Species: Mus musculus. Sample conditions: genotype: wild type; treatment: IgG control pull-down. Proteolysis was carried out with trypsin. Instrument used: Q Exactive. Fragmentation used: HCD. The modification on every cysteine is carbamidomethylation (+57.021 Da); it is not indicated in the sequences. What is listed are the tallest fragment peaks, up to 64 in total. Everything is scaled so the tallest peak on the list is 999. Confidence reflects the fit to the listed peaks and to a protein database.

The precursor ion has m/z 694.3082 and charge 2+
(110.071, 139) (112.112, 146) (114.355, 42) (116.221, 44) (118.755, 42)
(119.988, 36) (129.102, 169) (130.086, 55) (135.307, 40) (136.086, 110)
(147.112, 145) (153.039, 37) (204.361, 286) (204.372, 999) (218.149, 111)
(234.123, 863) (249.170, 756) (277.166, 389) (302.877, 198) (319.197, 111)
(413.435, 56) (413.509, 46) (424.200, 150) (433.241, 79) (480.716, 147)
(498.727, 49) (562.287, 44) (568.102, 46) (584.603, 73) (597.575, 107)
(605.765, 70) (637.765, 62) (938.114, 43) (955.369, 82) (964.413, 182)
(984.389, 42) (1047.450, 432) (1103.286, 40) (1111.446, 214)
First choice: [+26.0157]-IHM[+15.9949]GNCAENTAK [likely]
Neutral mass: 1386.602 Da
Peak assignments: imm. H at 110.071, a1 at 112.112, y1-H2O at 129.102, y1-NH3 at 130.086, y1 at 147.112, y2 at 218.149, a2 at 249.170, b2 at 277.166, y3 at 319.197, b3 at 424.200, y4 at 433.241, y5 at 562.287, b8 at 955.369, y9 at 964.413, y10-CH4SO at 1047.450, y10 at 1111.446